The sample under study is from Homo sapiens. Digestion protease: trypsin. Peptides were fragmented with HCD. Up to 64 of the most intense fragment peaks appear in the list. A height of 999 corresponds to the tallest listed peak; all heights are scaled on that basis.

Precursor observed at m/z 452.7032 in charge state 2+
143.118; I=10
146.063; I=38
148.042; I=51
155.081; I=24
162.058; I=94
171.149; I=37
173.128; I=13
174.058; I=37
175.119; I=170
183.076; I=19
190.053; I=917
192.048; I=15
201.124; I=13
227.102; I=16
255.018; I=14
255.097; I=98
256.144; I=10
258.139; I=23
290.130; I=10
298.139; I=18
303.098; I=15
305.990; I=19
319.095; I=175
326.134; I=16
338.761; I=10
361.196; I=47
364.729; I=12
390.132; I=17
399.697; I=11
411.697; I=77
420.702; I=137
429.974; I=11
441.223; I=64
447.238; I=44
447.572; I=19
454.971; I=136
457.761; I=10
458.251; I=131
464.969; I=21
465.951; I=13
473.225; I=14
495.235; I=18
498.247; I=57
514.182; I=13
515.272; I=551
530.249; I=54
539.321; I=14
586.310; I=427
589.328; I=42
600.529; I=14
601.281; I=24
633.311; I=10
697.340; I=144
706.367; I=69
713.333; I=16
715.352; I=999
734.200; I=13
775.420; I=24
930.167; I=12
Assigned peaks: y1 +R = 175.12, y2 +W = 361.20, y3 +P = 458.25, y4 +G = 515.27, y4++ = 258.14, y5 +A = 586.31, y6 +E = 715.35, b1 +(ac)-M(ox) = 190.05, b2 +E = 319.10, b3 +A = 390.13, y3-NH3 = 441.22, y4-NH3 = 498.25, y6-H2O = 697.34, b2-CH4SO = 255.10, b3-CH4SO = 326.13, a1 = 162.06, precursor-CH4SO++ = 420.70, int. GP = 155.08
Top hit: (ac)-M(ox)EAGPWR (very strong)
Modified residues: acetylation on the N-terminus and oxidation on M1
Formula: C39H57N11O12S
Calculated mass: 903.3909 Da
Precursor error: +1.1 ppm
Matched intensity: 80%
Organism: Homo sapiens